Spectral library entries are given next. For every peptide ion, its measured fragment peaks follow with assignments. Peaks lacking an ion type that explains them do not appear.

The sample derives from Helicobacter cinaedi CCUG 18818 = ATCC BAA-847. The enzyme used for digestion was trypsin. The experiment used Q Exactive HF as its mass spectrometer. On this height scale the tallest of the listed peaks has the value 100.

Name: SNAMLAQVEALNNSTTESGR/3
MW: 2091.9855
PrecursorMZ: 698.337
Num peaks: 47
101.07 10 imm(Q)
102.06 9 imm(E)
157.13 11 int. LA-CO
175.12 13 y1
185.06 9 b2-NH3
185.13 10 int. LA
200.10 23 int. AQ
200.14 11 int. QV-CO
201.09 10 int. EA
201.12 13 int. VE-CO
202.08 83 b2
228.13 15 int. QV
229.09 8 int. NN
229.12 14 int. VE
232.14 11 y2
273.12 100 b3
299.17 12 int. AQV
300.15 13 int. VEA
313.19 14 int. LAQ
316.17 11 int. AML
319.17 40 y3
387.13 11 b4-NH3
404.16 18 b4
428.22 14 int. AQVE
448.22 20 y4
500.22 9 b5-NH3
517.24 17 b5
549.26 48 y5
571.25 9 b6-NH3
588.28 14 b6
650.31 60 y6
716.34 12 b7
719.33 8 y7-H2O
737.34 62 y7
815.41 11 b8
834.36 12 y8-NH3
851.39 56 y8
947.42 8 y9-H2O
948.40 38 y9-NH3
965.43 78 y9
1061.49 14 y10-NH3
1078.51 26 y10
1132.53 13 y11-NH3
1149.55 26 y11
1261.57 15 y12-NH3
1278.59 23 y12
1377.67 10 y13
Assignment confidence: 0.99

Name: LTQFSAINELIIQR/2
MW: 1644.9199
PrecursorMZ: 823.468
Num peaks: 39
101.07 25 imm(Q)
120.08 8 imm(F)
175.12 20 y1
187.14 9 a2
197.13 24 b2-H2O
215.14 9 b2
228.13 4 int. IN
244.09 3 int. NE
248.14 11 int. QF-CO
276.13 8 int. QF
286.15 7 y2-NH3
303.18 17 y2
325.19 32 b3-H2O
343.20 10 b3
345.16 4 int. QFS-H2O
357.18 8 int. INE
363.17 3 int. QFS
377.18 6 int. TQF
399.23 4 y3-NH3
416.26 38 y3
490.27 4 b4
529.35 20 y4
630.32 6 b6-H2O
642.43 24 y5
648.34 4 b6
707.40 13 y12-H2O^2
771.47 18 y6
868.48 7 y7-NH3
885.51 84 y7
998.60 59 y8
1069.64 56 y9
1138.66 5 y10-H2O
1139.64 6 y10-NH3
1156.67 100 y10
1285.73 5 y11-H2O
1286.72 5 y11-NH3
1303.74 70 y11
1414.76 6 y12-NH3
1431.80 10 y12
Assignment confidence: 0.99

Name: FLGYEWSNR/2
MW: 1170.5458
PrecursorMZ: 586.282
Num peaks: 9
120.08 87 imm(F)
136.08 76 imm(Y)
175.12 16 y1
233.16 53 a2
261.16 12 b2
562.27 24 y4
691.32 20 y5
911.40 100 y7
1024.48 10 y8
Assignment confidence: 0.99